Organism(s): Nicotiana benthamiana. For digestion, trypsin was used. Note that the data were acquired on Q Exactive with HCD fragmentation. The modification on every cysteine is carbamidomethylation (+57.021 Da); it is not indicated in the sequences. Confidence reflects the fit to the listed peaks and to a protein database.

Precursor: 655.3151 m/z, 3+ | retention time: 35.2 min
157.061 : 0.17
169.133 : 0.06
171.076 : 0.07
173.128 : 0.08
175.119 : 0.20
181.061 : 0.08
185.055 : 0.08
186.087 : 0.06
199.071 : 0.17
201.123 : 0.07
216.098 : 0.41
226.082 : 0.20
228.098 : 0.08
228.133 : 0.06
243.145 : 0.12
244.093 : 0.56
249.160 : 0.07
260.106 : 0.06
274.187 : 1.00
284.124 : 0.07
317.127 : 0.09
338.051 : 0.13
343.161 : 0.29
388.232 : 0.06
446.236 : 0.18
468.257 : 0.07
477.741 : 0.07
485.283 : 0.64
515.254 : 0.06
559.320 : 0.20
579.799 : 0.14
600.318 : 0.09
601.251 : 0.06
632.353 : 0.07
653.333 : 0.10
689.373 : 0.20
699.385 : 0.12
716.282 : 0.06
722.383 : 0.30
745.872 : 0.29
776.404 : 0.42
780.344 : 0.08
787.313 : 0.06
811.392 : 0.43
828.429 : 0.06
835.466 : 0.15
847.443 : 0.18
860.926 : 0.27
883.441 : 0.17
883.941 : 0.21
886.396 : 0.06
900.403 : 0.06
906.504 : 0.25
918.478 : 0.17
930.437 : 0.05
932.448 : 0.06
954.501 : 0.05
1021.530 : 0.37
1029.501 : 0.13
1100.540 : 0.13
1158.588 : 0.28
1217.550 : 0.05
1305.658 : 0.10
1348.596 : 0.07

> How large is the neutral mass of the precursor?
1962.923 Da, i.e. (m/z − 1.00728) × 3.

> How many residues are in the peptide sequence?
The peptide has 17 residues.

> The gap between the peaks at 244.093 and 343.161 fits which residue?
Subtraction gives 99.068, which matches the residue mass of valine (V) (99.068).

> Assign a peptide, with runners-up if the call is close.
  NEVMGQFHDALYLGDVR (confidence 99%)

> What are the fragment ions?
175.119 -> y1; 186.087 -> int(GQ); 216.098 -> a2; 226.082 -> b2-H2O; 244.093 -> b2; 274.187 -> y2; 317.127 -> int(MGQ); 343.161 -> b3; 446.236 -> y4; 559.320 -> y5; 579.799 -> y10++; 653.333 -> y11++; 722.383 -> y6; 745.872 -> y13++; 811.392 -> y14++; 835.466 -> y7; 860.926 -> y15++; 906.504 -> y8; 1021.530 -> y9; 1158.588 -> y10; 1305.658 -> y11

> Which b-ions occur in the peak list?
b2 and b3.

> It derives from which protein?
Coatomer subunit alpha-1-like (LOC107817576, A0AC58RYI8, Nicotiana tabacum), residues 729 to 745; it is shared, with other genes numbering 2.

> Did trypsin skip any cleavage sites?
None were missed.

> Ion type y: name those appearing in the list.
y1, y2, y4, y5, y6, y7, y8, y9, y10, y11, y13, y14 and y15.